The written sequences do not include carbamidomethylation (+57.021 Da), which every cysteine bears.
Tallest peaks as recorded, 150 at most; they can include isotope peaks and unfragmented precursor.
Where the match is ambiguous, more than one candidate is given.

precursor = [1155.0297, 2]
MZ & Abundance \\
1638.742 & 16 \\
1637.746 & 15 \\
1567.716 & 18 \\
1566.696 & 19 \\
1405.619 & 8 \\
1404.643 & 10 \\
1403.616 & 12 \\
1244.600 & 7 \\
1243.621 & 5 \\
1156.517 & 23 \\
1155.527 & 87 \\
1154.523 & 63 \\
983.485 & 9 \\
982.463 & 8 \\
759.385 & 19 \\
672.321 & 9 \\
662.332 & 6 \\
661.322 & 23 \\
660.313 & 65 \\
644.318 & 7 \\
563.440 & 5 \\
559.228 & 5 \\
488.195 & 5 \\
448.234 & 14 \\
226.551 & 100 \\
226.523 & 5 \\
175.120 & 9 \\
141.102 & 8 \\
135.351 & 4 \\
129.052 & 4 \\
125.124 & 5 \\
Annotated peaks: a2 (141.102); y1 (175.120); y3 (448.234); b6 (559.228); y5 (660.313); y5 iso1 (661.322); b7 (672.321); y6 (759.385); y8-NH3 (983.485); y10 (1243.621); y12 (1566.696); y13 (1637.746); y13 iso1 (1638.742)
Possible identities:
1. APSTSDLAYCNEQIVPDCLR, 90%
Formula: C96H153N27O35S2
Calculated monoisotopic mass: 2308.0464 Da
Matched intensity: 36%
Backbone bonds with an ion: 8 of 19
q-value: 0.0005
Neutral mass: 2308.045 Da

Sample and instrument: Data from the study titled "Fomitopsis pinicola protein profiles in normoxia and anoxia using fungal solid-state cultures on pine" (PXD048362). The material is from Fomitopsis pinicola. The proteins had been digested by trypsin. The mass spectrometer used for acquisition was Orbitrap Exploris 480.